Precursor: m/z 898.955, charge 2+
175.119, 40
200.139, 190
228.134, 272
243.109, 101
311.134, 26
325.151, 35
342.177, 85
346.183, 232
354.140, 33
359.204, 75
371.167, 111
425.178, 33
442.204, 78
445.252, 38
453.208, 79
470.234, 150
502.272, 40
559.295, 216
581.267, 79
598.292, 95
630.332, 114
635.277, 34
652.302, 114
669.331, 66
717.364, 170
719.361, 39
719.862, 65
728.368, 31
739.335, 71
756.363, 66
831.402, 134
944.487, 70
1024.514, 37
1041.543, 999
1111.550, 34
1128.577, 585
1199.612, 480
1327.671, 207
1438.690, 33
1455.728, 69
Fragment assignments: y1 = 175.119, y3 = 346.183, y4 = 445.252, y5 = 502.272, y6 = 559.295, y7 = 630.332, y8 = 717.364, y9 = 831.402, y10 = 944.487, y11 = 1041.543, y12 = 1128.577, y13 = 1199.612, y14 = 1327.671, y15 = 1455.728, y15++ = 728.368, b2 = 228.134, b3 = 342.177, b4 = 470.234, b5 = 598.292, b6 = 669.331, b7 = 756.363, y11-NH3 = 1024.514, y12-NH3 = 1111.550, y15-NH3 = 1438.690, y15-H2O++ = 719.361, b3-NH3 = 325.151, b4-NH3 = 453.208, b5-NH3 = 581.267, b6-NH3 = 652.302, b7-NH3 = 739.335, a2 = 200.139, NQ internal = 243.109, NQQ internal = 371.167, NQQA internal = 442.204, y15-H2O++ iso1 = 719.862
Call: NLNQQASPLNSAGGVGNR [secure]
Mods: none; Molecular formula: C72H121N27O27; Explained intensity: 96%; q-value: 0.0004; Order taken from the database: N1-L2, G16-N17

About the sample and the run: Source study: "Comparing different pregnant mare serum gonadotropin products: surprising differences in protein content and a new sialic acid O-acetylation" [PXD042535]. Taxon: Equus caballus. 50 µg of each product digested by modified FASP (3K MWCO filter, DTT reduction, iodoacetamide alkylation) with trypsin or GluC for 16 h, C18 ZipTip desalting; LC-MS/MS on Q Exactive. Sample details: material: pregnant mare serum gonadotropin product; product: company D. The proteins underwent trypsin digestion. Spectrometer: Q Exactive.